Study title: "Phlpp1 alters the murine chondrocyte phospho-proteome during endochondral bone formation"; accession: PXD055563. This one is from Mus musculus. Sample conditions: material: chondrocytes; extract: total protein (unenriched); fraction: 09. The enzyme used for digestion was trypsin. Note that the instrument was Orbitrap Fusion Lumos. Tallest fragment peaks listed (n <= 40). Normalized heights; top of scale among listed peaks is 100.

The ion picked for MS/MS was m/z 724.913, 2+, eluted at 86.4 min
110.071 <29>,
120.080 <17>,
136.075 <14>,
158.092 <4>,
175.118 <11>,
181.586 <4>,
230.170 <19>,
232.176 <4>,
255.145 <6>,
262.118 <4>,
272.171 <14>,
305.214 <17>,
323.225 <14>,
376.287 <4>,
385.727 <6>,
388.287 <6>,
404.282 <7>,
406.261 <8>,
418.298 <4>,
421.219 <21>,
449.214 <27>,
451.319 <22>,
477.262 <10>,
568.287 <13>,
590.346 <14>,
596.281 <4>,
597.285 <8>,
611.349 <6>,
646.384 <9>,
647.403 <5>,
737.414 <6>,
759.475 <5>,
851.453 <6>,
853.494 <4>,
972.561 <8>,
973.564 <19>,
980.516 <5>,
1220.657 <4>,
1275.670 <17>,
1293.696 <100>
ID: [+304.2071]-GDIFNQVVPR
Reliability: 99%
Also possible: nothing close
PTMs: a TMTpro tag on the N-terminus
Chemical formula: C59[13C]7H106N16[15N]2O18
Calculated mass: 1447.8108 Da
Explained intensity: 22%
Bonds covered: 6 of 9
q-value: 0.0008
Organism: Mus musculus
Assigned peaks:
m/z 120.080: immonium F
m/z 158.092: y1-NH3
m/z 175.118: y1
m/z 255.145: y2-NH3
m/z 272.171: y2
m/z 305.214: whole tag
m/z 477.262: b2
m/z 590.346: b3
m/z 737.414: b4
m/z 851.453: b5
m/z 972.561: y8